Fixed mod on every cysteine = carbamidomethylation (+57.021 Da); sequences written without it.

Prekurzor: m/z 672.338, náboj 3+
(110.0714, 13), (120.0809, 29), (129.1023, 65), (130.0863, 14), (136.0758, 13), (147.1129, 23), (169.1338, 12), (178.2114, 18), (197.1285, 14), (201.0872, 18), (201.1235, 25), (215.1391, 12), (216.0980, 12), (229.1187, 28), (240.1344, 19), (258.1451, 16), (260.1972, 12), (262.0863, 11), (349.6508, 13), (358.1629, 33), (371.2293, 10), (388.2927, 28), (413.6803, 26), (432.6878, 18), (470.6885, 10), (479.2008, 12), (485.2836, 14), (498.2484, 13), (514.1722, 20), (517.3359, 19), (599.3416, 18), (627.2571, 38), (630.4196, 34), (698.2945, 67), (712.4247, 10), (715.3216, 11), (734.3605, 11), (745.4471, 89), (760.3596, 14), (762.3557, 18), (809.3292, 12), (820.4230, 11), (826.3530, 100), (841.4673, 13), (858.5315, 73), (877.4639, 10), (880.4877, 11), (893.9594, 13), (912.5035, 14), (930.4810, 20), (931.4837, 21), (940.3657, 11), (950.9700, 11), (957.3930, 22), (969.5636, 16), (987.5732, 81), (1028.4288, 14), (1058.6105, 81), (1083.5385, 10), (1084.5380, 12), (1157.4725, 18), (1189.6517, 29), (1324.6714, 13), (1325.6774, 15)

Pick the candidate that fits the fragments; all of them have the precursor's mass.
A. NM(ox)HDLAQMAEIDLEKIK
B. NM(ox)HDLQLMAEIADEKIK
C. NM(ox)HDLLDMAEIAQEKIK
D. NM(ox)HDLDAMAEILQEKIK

A. Matched ions (b and y): 22 for A, 9 for B, 9 for C and 9 for D.

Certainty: 0.99
Fragment annotation: y1+ +K at 147.1129, y2+ +I at 260.1972, y3+ +K at 388.2927, y4+ +E at 517.3359, y5+ +L at 630.4196, y6+ +D at 745.4471, y7+ +I at 858.5315, y8+ +E at 987.5732, y9+ +A at 1058.6105, y10+ +M at 1189.6517, y15++ at 877.4639, b2+ +NM(ox) at 262.0863, b4+ +HD at 514.1722, b5+ +L at 627.2571, b6+ +A at 698.2945, b6++ at 349.6508, b7+ +Q at 826.3530, b7++ at 413.6803, b8+ +M at 957.3930, b8++ at 479.2008, b9+ +A at 1028.4288, b10+ +E at 1157.4725, y1-H2O+ at 129.1023, y1-NH3+ at 130.0863, y8-H2O+ at 969.5636, y8-H2O++ at 485.2836, b7-CH4SO+ at 762.3557, b7-NH3+ at 809.3292, b8-NH3+ at 940.3657, b8-NH3++ at 470.6885, int(AE) at 201.0872, int(DL-CO) at 201.1235, int(DL) at 229.1187, int(EK-H2O) at 240.1344, int(EK) at 258.1451, int(EID) at 358.1629, int(LEK) at 371.2293, H immonium at 110.0714